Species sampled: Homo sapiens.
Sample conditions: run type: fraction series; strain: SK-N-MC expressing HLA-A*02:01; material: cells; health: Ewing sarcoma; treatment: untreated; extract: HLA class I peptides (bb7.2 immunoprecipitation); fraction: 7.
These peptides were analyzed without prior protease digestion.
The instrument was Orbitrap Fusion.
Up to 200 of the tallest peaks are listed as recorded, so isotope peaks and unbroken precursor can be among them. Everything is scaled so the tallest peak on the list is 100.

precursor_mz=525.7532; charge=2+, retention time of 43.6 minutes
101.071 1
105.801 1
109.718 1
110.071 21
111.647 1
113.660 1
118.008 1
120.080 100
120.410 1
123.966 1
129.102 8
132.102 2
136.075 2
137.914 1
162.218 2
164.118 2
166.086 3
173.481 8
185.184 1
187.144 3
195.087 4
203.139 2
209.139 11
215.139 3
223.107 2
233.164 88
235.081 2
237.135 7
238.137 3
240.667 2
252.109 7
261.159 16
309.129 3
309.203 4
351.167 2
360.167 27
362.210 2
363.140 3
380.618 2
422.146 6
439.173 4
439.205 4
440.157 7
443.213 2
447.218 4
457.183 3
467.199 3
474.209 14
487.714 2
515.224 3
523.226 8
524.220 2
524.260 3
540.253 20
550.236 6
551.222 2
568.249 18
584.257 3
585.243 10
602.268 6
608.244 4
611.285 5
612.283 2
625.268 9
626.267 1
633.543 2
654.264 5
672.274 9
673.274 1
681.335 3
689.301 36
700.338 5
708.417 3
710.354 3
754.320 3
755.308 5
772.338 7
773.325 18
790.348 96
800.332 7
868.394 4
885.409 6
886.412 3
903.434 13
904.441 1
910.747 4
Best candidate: FLTSQNHGF (confident)
Modifications: none
Monoisotopic mass: 1049.4930 Da
Precursor error: -1.1 ppm
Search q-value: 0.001
Taxon: Homo sapiens
Precursor neutral mass: 1049.492 Da
Order taken from the database: none
Ion assignments: 101.071 is imm Q | 110.071 is imm H | 120.080 is imm F | 166.086 is y1 | 187.144 is internal LT-28 | 195.087 is internal HG | 215.139 is internal LT | 223.107 is y2 | 233.164 is a2 | 252.109 is internal NH | 261.159 is b2 | 309.129 is internal NHG | 360.167 is y3 | 362.210 is b3 | 443.213 is b8^2 | 457.183 is y4-17 | 467.199 is internal SQNH | 474.209 is y4 | 585.243 is y5-17 | 602.268 is y5 | 672.274 is y6-17 | 673.274 is y6-17 isotope | 689.301 is y6 | 772.338 is y7-18 | 773.325 is y7-17 | 790.348 is y7 | 868.394 is b8-17 | 903.434 is y8 | 904.441 is y8 isotope